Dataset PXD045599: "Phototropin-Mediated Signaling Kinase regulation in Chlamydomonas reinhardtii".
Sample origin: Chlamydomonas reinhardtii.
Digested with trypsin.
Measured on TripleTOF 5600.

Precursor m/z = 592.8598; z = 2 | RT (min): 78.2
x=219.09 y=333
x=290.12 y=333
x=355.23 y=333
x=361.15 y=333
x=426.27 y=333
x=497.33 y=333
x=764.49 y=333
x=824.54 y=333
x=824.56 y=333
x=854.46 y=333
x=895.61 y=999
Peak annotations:
824.56: y8
895.61: y9
290.12: b3
361.15: b4
355.23: int. AAVL
Best match: M(ox)AAAAVLAIIPK
Match confidence: 60%
Could also be: anything else, probability 40%
Measured neutral mass: 1183.705 Da